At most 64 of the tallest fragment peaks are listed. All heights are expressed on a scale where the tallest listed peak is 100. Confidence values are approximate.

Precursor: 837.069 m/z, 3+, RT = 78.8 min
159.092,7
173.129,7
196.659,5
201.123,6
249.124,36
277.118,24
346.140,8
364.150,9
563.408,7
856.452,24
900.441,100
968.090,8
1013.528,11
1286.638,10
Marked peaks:
| m/z | ion |
|---|---|
| 159.092 | imm(W) |
| 173.129 | SI-CO internal |
| 201.123 | SI internal |
| 249.124 | a2 |
| 277.118 | b2 |
| 346.140 | b3-H2O |
| 364.150 | b3 |
| 900.441 | y9 |
| 1013.528 | y10 |
| 1286.638 | y12 |
Suggested sequence: FESISADQMTLSWLPPKDDGGSK, 60%
Observed mass: 2508.185 Da

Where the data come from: The sample analysed here came from Mus musculus. The sample: material: soleus muscle fiber sarcoplasm, laser-microdissected; extract: tryptic digest. Protease used: trypsin. The instrument in this experiment was Q Exactive.